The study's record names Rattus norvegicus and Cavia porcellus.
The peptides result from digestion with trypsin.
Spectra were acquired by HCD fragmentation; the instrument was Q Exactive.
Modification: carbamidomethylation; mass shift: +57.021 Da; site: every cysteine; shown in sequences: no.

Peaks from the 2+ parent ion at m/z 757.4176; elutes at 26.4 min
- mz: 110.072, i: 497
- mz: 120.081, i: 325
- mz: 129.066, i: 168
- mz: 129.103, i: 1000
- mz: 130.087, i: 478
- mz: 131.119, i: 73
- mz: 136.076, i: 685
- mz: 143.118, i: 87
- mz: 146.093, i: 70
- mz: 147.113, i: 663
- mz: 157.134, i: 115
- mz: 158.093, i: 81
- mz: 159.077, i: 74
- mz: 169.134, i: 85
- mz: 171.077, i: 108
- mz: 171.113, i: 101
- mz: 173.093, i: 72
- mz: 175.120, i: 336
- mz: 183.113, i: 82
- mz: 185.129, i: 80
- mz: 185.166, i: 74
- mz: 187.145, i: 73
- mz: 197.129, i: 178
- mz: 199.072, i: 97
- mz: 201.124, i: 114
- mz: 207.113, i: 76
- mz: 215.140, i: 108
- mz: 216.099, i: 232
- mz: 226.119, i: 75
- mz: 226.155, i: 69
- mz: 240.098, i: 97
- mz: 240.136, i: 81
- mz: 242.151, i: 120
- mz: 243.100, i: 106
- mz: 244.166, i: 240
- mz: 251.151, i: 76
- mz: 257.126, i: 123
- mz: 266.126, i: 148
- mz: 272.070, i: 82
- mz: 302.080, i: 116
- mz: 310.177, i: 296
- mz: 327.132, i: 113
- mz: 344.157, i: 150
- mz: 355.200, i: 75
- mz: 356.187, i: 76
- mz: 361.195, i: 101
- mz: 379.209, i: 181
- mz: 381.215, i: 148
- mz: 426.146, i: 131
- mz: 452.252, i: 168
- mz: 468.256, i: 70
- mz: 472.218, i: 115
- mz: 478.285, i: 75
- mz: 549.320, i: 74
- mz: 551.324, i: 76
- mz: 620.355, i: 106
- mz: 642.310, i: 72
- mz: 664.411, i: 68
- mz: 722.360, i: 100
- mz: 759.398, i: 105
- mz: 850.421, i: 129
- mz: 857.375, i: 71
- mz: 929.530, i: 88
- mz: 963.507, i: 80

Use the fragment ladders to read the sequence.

The precursor ion (m/z 757.4176, charge 2+) has a neutral mass of 1512.821 Da.

y ions: C-terminus first, starting mass water plus a proton (19.018):
y1 147.113: +128.095 = K
y2 310.177: +163.064 = Y
y3 381.215: +71.038 = A
y4 452.252: +71.037 = A
y5 551.324: +99.072 = V
y6 664.411: +113.087 = L/I
y8 929.530: +265.119 = a gap that could be H + Q
Delta mass, final y ion to intact peptide (MH+): 584.30 = a gap, not read here

b ladder (N-terminus first), start = proton (1.007):
b2 216.099: +215.092 = a gap that could be N + T, or Q + S
b3 344.157: +128.058 = Q
b4 472.218: +128.061 = Q
b6 722.360: +250.142 = a gap that could be H + L/I
b7 850.421: +128.061 = Q
b8 963.507: +113.086 = L/I

The complement of y 929.530 lies 113.09 from b 472.218: L/I
The complement of y 929.530 lies 137.05 from b 722.360: H

Reading, N- to C-terminus: {215.092}QQLHQLVAAYK (unresolved stretches are given as masses). Mass does not tell L from I, so L stands for either.

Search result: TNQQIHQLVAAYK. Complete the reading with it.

- TN: calculated 215.091, observed 215.092
Peptide mass: 1512.805 Da (calculated).

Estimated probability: 99%
Peaks accounted for: 129.103 y1-H2O, 136.076 Y immonium, 147.113 y1, 110.072 H immonium, 130.087 y1-NH3, 310.177 y2, 216.099 b2, 379.209 int(QIH), 452.252 y4, 344.157 b3, 381.215 y3, 266.126 int(HQ), 850.421 b7, 257.126 int(QQ), 242.151 int(QI), 472.218 b4, 327.132 b3-NH3, 171.113 int(VA), 722.360 b6, 199.072 b2-NH3, 929.530 y8, 143.118 int(VA-CO), 963.507 b8, 551.324 y5, 251.151 int(IH), 664.411 y6